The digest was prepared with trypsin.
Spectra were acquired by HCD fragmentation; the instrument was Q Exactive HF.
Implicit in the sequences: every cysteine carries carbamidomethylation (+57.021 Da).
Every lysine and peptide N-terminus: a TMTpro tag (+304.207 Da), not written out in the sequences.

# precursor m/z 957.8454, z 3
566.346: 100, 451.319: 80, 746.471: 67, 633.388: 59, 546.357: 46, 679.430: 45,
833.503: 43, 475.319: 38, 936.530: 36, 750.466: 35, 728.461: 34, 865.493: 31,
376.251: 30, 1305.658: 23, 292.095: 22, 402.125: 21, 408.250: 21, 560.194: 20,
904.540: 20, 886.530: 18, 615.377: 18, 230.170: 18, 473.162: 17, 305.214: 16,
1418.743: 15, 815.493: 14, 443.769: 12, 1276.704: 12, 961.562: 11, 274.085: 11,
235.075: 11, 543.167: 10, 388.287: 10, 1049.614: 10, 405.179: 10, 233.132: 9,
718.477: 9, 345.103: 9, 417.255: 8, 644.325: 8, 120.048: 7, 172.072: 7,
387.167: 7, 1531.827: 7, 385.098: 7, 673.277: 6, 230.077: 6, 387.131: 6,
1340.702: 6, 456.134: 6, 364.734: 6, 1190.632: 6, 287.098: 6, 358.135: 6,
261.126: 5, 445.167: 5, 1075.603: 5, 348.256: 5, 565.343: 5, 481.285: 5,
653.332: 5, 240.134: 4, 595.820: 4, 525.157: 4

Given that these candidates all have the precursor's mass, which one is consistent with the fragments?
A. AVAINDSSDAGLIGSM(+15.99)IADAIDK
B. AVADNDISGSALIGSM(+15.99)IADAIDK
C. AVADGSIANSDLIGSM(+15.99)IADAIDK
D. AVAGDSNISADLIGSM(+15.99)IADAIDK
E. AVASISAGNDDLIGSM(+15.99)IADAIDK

Option: E; peptide: AVASISAGNDDLIGSM(+15.99)IADAIDK. Totals of matched b and y ions: 14 for A, 14 for B, 15 for C, 15 for D and 21 for E.

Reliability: 0.99
Peak identities:
mz,ion
451.319,y1
566.346,y2
679.430,y3
750.466,y4
865.493,y5
936.530,y6
1049.614,y7
1340.702,y10
376.251,b1
475.319,b2
546.357,b3
633.388,b4
746.471,b5
833.503,b6
904.540,b7
961.562,b8
1075.603,b9
1190.632,b10
1305.658,b11
1418.743,b12
1531.827,b13
1276.704,y10-CH4SO
615.377,b4-H2O
728.461,b5-H2O
815.493,b6-H2O
886.530,b7-H2O
348.256,a1
718.477,a5
172.072,internal GN
230.077,internal ND
233.132,internal M(+15.99)I-CO
235.075,internal SM(+15.99)
261.126,internal M(+15.99)I
274.085,internal GSM(+15.99)-H2O
287.098,internal GND
292.095,internal GSM(+15.99)
345.103,internal NDD
358.135,internal AGND
402.125,internal GNDD
405.179,internal IGSM(+15.99)
305.214,whole tag